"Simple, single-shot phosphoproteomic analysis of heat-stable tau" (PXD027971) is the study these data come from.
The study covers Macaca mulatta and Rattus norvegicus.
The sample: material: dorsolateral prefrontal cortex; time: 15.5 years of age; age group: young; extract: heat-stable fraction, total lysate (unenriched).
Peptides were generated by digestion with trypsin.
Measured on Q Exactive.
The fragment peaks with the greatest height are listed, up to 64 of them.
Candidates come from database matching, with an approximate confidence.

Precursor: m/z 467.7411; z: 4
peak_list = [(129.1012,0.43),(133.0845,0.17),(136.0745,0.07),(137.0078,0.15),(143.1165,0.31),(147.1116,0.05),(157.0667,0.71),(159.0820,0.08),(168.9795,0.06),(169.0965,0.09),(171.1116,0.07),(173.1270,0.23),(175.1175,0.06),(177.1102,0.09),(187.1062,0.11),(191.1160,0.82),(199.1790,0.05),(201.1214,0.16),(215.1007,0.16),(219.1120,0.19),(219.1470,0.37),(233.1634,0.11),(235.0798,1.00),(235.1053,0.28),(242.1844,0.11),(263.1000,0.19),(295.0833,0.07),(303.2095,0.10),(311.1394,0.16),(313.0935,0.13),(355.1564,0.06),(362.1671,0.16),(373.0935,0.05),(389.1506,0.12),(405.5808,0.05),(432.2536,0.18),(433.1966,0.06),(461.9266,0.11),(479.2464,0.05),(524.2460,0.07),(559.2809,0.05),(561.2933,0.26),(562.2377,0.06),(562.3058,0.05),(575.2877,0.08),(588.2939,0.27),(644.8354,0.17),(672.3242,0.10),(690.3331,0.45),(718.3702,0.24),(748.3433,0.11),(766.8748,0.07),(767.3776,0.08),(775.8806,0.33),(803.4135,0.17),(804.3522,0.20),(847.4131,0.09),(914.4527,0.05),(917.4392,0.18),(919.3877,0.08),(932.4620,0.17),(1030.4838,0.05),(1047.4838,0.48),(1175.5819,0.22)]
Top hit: AFVDFLKDEIEEERK
Posterior probability: 99%
PTMs: none; Monoisotopic mass: 1866.9363 Da; Precursor error: -0.6 ppm; Intensity explained: 44%; Cleavages seen: 13 of 14
Peak labels: 191.1160 a2, 1047.4838 y8, 690.3331 y5, 129.1012 y1-H2O, 775.8806 y12^2+, 588.2939 y9^2+, 561.2933 y4, 718.3702 y11^2+, 1175.5819 y9, 219.1120 b2, 432.2536 y3, 932.4620 y7, 644.8354 y10^2+, 803.4135 y6, 362.1671 int. FVD, 672.3242 y5-H2O, 303.2095 y2, 767.3776 y12-NH3^2+, 524.2460 y8^2+, 766.8748 y12-H2O^2+, 479.2464 y11^3+, 147.1116 y1, 914.4527 y7-H2O